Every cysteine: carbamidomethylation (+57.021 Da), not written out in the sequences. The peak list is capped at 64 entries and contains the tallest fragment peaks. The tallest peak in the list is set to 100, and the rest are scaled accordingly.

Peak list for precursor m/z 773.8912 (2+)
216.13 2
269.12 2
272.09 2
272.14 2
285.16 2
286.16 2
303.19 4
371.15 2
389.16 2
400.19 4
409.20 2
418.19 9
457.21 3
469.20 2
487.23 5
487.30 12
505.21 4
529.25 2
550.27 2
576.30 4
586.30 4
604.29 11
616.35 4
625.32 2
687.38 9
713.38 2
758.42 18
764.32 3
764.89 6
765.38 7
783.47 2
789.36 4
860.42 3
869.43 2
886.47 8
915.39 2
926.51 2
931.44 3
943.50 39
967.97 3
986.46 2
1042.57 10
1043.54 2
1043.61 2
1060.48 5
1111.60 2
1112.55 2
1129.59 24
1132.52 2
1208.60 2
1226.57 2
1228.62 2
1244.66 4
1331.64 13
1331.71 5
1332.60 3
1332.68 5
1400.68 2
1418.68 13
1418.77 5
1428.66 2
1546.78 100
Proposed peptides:
* KSSDSVGQAAEALQR	0.99
Mods: none
Elemental formula: C62H107N21O25
Theoretical neutral mass: 1545.7747 Da
Bond coverage: 10 of 14
Order not fixed by the main ion series: S3-D4, A12-R15
Interpreted peaks:
b2	216.13
b3-H2O	285.16
b4-H2O	400.19
b4	418.19
y4	487.30
a6	576.30
b6	604.29
y5	616.35
y6	687.38
y7	758.42
precursor-H2O 2+	764.89
precursor-NH3 2+	765.38
b8	789.36
b9	860.42
y8-NH3	869.43
y8	886.47
b10	931.44
y9	943.50
y10	1042.57
b11	1060.48
y11-H2O	1111.60
y11-NH3	1112.55
y11	1129.59
y13	1331.64
y14-H2O	1400.68
y14	1418.68
precursor	1546.78

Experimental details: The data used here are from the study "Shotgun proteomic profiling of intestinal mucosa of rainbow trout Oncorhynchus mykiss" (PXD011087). The analysed material came from Oncorhynchus mykiss. The sample: material: posterior intestinal mucosa; treatment: mock exposure (sterile tryptic soya broth); time: 3 days post exposure; extract: FASP tryptic digest. Proteolysis: trypsin. Tandem mass spectra were obtained on TripleTOF 5600.